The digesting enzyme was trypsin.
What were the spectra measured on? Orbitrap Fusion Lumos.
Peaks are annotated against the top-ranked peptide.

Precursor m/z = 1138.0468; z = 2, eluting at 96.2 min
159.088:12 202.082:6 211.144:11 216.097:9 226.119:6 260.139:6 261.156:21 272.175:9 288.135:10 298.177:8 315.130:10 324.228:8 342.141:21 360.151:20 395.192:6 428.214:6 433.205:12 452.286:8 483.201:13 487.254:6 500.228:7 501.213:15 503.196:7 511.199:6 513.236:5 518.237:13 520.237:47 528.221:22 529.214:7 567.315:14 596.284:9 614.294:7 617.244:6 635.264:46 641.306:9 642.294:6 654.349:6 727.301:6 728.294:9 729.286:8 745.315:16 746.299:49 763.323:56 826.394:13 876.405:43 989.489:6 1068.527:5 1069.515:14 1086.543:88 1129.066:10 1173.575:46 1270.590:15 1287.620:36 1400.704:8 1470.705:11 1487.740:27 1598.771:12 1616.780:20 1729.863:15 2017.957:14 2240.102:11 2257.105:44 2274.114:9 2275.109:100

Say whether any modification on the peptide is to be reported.
Nope.

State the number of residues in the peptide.
It contains 21 residues.

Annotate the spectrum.
m/z 261.16: y2 +NK
m/z 433.21: y4 +GD
m/z 520.24: y5 +S
m/z 635.26: y6 +D
m/z 763.32: y7 +Q
m/z 876.41: y8 +I
m/z 989.49: y9 +L
m/z 1086.54: y10 +P
m/z 1173.58: y11 +S
m/z 1287.62: y12 +N
m/z 1400.70: y13 +L
m/z 1487.74: y14 +S
m/z 1616.78: y15 +E
m/z 1729.86: y16 +L
m/z 360.15: b4
m/z 745.32: y7-H2O
m/z 746.30: y7-NH3
m/z 1068.53: y10-H2O
m/z 1069.52: y10-NH3
m/z 1270.59: y12-NH3
m/z 1470.71: y14-NH3
m/z 1598.77: y15-H2O
m/z 342.14: b4-H2O
m/z 528.22: b5-H2O
m/z 641.31: b6-H2O
m/z 642.29: b6-NH3
m/z 202.08: internal SN
m/z 211.14: internal PL
m/z 216.10: internal NT
m/z 260.14: internal TW-CO
m/z 288.14: internal TW
m/z 298.18: internal SPL
m/z 324.23: internal PLI
m/z 452.29: internal PLIQ
m/z 567.32: internal PLIQD
m/z 654.35: internal PLIQDS

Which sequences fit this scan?
GSNTWLESLNSPLIQDSGDNK
Match probability: 99%

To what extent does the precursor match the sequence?
Computed m/z 1138.0455, giving +1.2 ppm error.

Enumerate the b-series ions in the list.
b4.

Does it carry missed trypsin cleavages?
There are none.